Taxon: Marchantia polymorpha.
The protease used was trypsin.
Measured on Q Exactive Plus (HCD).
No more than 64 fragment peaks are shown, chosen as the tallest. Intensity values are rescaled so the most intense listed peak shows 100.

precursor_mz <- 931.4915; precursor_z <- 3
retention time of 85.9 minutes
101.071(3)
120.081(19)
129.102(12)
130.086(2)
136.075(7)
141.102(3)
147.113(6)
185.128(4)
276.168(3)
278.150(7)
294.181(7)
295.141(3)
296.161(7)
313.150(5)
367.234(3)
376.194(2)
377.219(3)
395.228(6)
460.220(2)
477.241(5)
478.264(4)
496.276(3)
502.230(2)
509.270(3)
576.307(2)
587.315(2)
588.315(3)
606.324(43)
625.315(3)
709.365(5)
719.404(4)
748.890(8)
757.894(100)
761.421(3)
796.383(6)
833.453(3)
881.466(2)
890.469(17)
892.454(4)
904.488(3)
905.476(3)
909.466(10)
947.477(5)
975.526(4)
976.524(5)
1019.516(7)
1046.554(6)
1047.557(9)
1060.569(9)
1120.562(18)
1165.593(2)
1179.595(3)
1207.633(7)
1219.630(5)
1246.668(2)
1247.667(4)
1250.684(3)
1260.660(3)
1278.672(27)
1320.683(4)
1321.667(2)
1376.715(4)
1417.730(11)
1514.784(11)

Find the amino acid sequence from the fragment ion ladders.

Precursor at m/z 931.4915 and 3+, hence neutral mass 2791.453 Da.

The y ladder begins at 19.018 (water plus a proton) and is read from the C-terminus:
y1 147.113: +128.095 = K
y2 294.181: +147.068 = F
y4 509.270: +215.089 = a gap (could be N + T, or Q + S, in either order)
y5 606.324: +97.054 = P
y6 719.404: +113.080 = L/I
y7 833.453: +114.049 = N
y(n) 1019.516: +186.063 = a gap (could be W, or A + D, or E + G, in either order)
y(n) 1120.562: +101.046 = T
y(n) 1219.630: +99.068 = V
y(n) 1320.683: +101.053 = T
y(n) 1417.730: +97.047 = P
y(n) 1514.784: +97.054 = P
Gap from the last y ion to MH+: 1277.68 = residues not identified by this step

With a proton (1.007) as the starting point, the b ladder from the N-terminus reads:
b(n) 761.421: +760.414 = residues not identified by this step
b(n) 890.469: +129.048 = E
b(n) 947.477: +57.008 = G
b(n) 1060.569: +113.092 = L/I
b(n) 1207.633: +147.064 = F
b(n) 1278.672: +71.039 = A

Combined: {760.414}EGLFAPPTVT{186.063}NLP{215.089}FK. These steps give only the mass of each gap. Any L could be I.

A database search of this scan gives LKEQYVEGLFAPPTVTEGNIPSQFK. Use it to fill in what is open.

760.414 = LKEQYV (calculated 760.412)
186.063 = EG (calculated 186.064)
215.089 = SQ (calculated 215.091)
Peptide mass: 2791.443 Da (calculated).

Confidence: 99%
Identified fragments: {"147.113": "y1", "294.181": "y2", "509.270": "y4", "606.324": "y5", "719.404": "y6", "833.453": "y7", "1019.516": "y9", "1120.562": "y10", "1219.630": "y11", "1320.683": "y12", "1417.730": "y13", "709.365": "y13++", "1514.784": "y14", "757.894": "y14++", "761.421": "b6", "890.469": "b7", "947.477": "b8", "1060.569": "b9", "1207.633": "b10", "1278.672": "b11", "129.102": "y1-H2O", "130.086": "y1-NH3", "276.168": "y2-H2O", "588.315": "y5-H2O", "748.890": "y14-H2O++", "1260.660": "b11-H2O", "1250.684": "a11", "278.150": "internal PPT-H2O", "295.141": "internal PSQ-H2O", "296.161": "internal PPT", "313.150": "internal PSQ", "395.228": "internal PPTV", "460.220": "internal PSQF", "496.276": "internal PPTVT", "625.315": "internal PPTVTE", "101.071": "imm Q", "120.081": "imm F", "136.075": "imm Y"}